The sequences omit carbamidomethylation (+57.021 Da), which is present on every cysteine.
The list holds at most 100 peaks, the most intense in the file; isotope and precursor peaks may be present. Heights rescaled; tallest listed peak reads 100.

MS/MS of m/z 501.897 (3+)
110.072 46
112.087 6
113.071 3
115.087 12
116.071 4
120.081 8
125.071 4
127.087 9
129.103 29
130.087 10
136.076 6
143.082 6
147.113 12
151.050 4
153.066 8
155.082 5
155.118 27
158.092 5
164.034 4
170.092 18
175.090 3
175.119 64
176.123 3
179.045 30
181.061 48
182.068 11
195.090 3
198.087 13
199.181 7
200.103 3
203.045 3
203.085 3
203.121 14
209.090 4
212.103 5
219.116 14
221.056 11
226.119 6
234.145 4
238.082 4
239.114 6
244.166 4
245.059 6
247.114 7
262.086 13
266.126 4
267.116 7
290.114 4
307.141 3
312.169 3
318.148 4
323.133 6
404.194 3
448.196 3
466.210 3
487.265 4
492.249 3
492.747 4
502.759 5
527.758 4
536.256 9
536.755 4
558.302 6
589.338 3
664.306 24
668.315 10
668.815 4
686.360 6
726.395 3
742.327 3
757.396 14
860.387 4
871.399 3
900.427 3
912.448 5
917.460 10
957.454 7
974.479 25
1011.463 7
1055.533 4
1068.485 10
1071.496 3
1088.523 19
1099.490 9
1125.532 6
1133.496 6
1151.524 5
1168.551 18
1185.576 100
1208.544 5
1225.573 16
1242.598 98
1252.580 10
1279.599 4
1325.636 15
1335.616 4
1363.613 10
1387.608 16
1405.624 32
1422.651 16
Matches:
- NM(+15.99)GPNGPRPYNDR (99%)
Modified residues: oxidation on M2
Chemical formula: C61H94N22O21S
Theoretical neutral mass: 1502.6685 Da
Matched intensity: 41%
Backbone bonds with an ion: 7 of 12
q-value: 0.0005
Observed mass: 1502.669 Da
Explained peaks: y10 at 1185.576; y11 at 1242.598; y1 at 175.119; y8 at 974.479; y5 at 664.306; y9 at 1088.523; y10-NH3 at 1168.551; y11-NH3 at 1225.573; y12-CH4SO at 1325.636; b2-CH4SO at 198.087; b2 at 262.086; y7 at 917.460; y9-NH3(2+) at 536.256; y8-NH3 at 957.454; Y immonium at 136.076; R-NH3 immonium at 112.087; b2-NH3 at 245.059; y1-NH3 at 158.092; y9-NH3(2+)+i at 536.755; y9-NH3 at 1071.496; y7-NH3 at 900.427; y1+i at 176.123

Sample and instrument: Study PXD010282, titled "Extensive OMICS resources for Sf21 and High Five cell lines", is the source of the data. The study's record names Spodoptera frugiperda and Trichoplusia ni. Experimental condition: strain: Sf21; material: cells; extract: tryptic peptides, high pH reversed-phase prefractionated; method: MaxQuant Andromeda peak list, HCD FTMS. The proteins underwent trypsin digestion. These are deconvoluted peaks, so an ion of higher charge, the precursor included, can appear at its 1+ m/z.